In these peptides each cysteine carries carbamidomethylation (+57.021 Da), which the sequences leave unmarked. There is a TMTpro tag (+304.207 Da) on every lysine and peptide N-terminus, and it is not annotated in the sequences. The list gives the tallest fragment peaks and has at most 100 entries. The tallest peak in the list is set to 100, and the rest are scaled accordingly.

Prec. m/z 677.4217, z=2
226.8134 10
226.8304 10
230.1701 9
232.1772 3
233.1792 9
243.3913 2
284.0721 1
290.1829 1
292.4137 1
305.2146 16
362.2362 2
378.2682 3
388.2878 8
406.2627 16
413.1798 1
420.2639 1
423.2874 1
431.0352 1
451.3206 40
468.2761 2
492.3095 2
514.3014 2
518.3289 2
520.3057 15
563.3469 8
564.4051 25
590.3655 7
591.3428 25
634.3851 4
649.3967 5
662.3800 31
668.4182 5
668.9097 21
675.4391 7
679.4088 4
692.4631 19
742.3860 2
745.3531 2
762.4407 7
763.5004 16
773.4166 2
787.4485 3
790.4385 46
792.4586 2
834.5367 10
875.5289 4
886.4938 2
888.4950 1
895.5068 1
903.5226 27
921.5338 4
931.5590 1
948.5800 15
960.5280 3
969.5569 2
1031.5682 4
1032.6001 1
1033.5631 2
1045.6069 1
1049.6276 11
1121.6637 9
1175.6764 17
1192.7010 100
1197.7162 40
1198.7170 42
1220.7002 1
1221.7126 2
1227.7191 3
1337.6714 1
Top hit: TNAAQLK, firm, 99%
Modified residues: only the fixed ones
Monoisotopic mass: 1352.8273 Da
Precursor error: +1.1 ppm
Explained intensity: 52%
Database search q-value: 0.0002
Protein's organism: Bdellovibrio bacteriovorus
Neutral mass: 1352.829 Da
Assignments: 790.4385 = b5, 451.3206 = y1, 662.3800 = b4, 903.5226 = b6, 591.3428 = b3, 564.4051 = y2, 668.9097 = prec-17^2, 692.4631 = y3, 305.2146 = intact tag, 406.2627 = b1, 763.5004 = y4, 948.5800 = y6, 520.3057 = b2, 834.5367 = y5, 563.3469 = a3, 675.4391 = y3-17, 762.4407 = a5, 668.4182 = prec-18^2, 634.3851 = a4, 875.5289 = a6, 378.2682 = a1, 492.3095 = a2, 773.4166 = b5-17, 886.4938 = b6-17, 931.5590 = y6-17

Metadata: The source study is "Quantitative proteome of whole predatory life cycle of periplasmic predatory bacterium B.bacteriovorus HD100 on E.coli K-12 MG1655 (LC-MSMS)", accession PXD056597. Sampled organism(s): Bdellovibrio bacteriovorus HD100. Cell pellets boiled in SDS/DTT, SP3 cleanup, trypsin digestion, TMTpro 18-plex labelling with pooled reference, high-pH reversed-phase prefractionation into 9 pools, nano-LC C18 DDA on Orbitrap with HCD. Conditions of this sample: strain: HD100 and K-12 MG1655; material: cell pellet; genotype: wild type; medium: Ca/HEPES buffer. Digestion enzyme: trypsin. Instrument | Orbitrap Fusion Lumos.